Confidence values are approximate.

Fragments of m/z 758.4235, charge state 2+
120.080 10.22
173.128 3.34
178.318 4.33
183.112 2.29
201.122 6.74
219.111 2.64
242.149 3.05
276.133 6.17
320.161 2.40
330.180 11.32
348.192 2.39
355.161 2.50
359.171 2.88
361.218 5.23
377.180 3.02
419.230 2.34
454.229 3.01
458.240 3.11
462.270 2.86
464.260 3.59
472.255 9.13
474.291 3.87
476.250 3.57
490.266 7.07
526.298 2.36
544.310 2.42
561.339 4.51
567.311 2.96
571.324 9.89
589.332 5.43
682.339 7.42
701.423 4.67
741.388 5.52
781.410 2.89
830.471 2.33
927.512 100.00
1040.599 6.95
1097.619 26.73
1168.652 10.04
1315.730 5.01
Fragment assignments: 474.291 [y4], 701.423 [y7], 830.471 [y8], 927.512 [y9], 464.260 [y9(2+)], 1040.599 [y10], 1097.619 [y11], 1168.652 [y12], 1315.730 [y13], 201.122 [b2], 348.192 [b3], 419.230 [b4], 476.250 [b5], 589.332 [b6], 183.112 [b2-18], 330.180 [b3-18], 458.240 [b5-18], 571.324 [b6-18], 173.128 [a2], 561.339 [a6], 219.111 [internal-FA], 242.149 [internal-AGL], 276.133 [internal-FAG], 320.161 [internal-TFA], 355.161 [internal-PEGA], 377.180 [internal-TFAG], 454.229 [internal-PEGAV], 567.311 [internal-PEGAVL], 120.080 [Imm-F]
Rank 1: VTFAGLPEGAVLDVK, firm
Error: -1.3 ppm
Explained intensity: 83%
Cleavages seen: 8 of 14
Precursor neutral mass: 1514.832 Da
Order not fixed by the main ion series: V1-T2, G9-V11, L12-K15

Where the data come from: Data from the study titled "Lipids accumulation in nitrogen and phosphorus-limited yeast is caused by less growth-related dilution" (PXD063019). Species in the dataset: Yarrowia lipolytica and Rhodotorula toruloides. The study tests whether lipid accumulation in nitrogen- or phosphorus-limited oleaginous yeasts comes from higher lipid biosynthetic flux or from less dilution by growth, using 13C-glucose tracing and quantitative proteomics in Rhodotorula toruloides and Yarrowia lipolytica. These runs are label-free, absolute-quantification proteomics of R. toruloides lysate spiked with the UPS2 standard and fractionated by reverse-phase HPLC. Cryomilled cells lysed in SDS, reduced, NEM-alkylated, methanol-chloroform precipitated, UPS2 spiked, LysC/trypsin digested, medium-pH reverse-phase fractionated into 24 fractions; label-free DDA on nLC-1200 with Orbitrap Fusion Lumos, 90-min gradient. Peptides were generated by digestion with trypsin. The experiment used HCD for fragmentation.